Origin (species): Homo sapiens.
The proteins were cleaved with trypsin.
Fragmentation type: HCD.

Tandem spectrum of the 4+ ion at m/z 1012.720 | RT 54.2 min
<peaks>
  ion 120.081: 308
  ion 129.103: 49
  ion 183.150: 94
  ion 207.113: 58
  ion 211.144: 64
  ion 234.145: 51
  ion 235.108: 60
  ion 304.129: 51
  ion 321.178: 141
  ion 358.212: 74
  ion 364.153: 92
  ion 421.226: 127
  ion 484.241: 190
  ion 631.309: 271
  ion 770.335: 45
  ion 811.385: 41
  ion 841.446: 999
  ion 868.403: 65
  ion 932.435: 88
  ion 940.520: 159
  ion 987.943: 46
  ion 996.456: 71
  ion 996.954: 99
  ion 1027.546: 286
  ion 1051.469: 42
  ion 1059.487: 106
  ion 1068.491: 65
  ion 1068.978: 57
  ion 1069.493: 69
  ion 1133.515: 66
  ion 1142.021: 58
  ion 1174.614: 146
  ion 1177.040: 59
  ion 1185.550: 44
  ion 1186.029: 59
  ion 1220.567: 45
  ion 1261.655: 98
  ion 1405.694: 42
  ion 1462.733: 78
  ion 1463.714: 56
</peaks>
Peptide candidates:
#1 TDFYKDLTSLGHNENQQGSFSSQGGSSFSVPIFYSSK picked at isotope +1 [0.35]
#2 TDFYKDLTSLGHNENQQ[Deamidated]GSFSSQGGSSFSVPIFYSSK [0.30]
#3 TDFYKDLTSLGHNENQQGSFSSQ[Deamidated]GGSSFSVPIFYSSK [0.20]
#4 TDFYKDLTSLGHNENQ[Deamidated]QGSFSSQGGSSFSVPIFYSSK [0.05]
Source protein: Complement component C6 (C6, P13671)
Neutral mass: 4046.851 Da (M+1 peak)
What each peak is under the best match:
120.081 Imm-F
129.103 y1-H2O
183.150 int(PI-CO)
207.113 int(SF-CO)
211.144 int(PI)
234.145 y2
235.108 int(SF)
321.178 y3
358.212 int(PIF)
364.153 b3
421.226 y7++
484.241 y4
631.309 y5
770.335 b6
811.385 b14++
841.446 y7
868.403 b15++
932.435 b16++
940.520 y8
987.943 b17-NH3++
996.456 b17++
996.954 b17++ isotope
1027.546 y9
1059.487 b19-H2O++
1068.491 b19++
1069.493 b30+++
1133.515 b20-NH3++
1142.021 b20++
1174.614 y10
1177.040 b21-NH3++
1185.550 b21++
1261.655 y11
1405.694 y13
1462.733 y14